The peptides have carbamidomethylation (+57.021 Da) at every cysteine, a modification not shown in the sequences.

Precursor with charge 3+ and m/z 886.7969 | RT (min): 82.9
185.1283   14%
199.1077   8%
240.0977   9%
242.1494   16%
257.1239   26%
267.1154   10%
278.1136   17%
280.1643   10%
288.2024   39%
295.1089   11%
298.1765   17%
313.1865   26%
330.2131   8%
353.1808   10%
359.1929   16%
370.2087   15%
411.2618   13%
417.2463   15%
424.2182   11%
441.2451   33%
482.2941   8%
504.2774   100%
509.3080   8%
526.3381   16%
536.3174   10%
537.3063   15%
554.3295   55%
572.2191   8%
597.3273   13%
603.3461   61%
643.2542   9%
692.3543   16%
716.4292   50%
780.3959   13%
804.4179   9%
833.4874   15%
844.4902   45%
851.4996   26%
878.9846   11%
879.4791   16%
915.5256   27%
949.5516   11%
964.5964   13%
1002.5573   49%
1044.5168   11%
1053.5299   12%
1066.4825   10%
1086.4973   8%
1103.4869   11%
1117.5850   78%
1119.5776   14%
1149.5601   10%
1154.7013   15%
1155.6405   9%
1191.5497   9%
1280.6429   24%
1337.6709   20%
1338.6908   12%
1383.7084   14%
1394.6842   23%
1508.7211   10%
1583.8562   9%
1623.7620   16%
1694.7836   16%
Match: ALQQLPTVIADNGGYDSAQLVSELR [secure]
Formula: C115H188N32O40; Monoisotopic mass: 2657.3661 Da; Share of listed intensity explained: 75%; Bond coverage: 20 of 24; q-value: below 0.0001; Protein match: T-complex protein 1 subunit beta (A0A7M7LNN9); Residues: 441-465; Precursor neutral mass: 2657.369 Da
Matched peaks:
- 185.1283: b(2)
- 199.1077: internal PT
- 242.1494: internal LQ
- 257.1239: internal QQ
- 278.1136: internal GGY
- 280.1643: internal PTV-H2O
- 288.2024: y(2)
- 298.1765: internal PTV
- 313.1865: b(3)
- 370.2087: internal LQQ
- 411.2618: internal LPTV
- 417.2463: y(3)
- 424.2182: b(4)-NH3
- 441.2451: b(4)
- 482.2941: internal PTVIA
- 504.2774: y(4)
- 526.3381: a(5)
- 536.3174: b(5)-H2O
- 537.3063: b(5)-NH3
- 554.3295: b(5)
- 597.3273: internal PTVIAD
- 603.3461: y(5)
- 716.4292: y(6)
- 833.4874: b(8)-H2O
- 844.4902: y(7)
- 851.4996: b(8)
- 915.5256: y(8)
- 1002.5573: y(9)
- 1044.5168: y(20)-NH3^2+
- 1117.5850: y(10)
- 1280.6429: y(11)
- 1337.6709: y(12)
- 1394.6842: y(13)
- 1508.7211: y(14)
- 1623.7620: y(15)
- 1694.7836: y(16)

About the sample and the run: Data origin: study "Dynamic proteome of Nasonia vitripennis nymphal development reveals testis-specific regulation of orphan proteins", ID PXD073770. Source organism: Nasonia vitripennis. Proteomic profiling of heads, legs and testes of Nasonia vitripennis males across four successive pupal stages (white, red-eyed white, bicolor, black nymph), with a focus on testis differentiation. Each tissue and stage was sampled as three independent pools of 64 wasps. Enzymatic digestion was performed using trypsin. Instrument for these spectra: Q Exactive HF.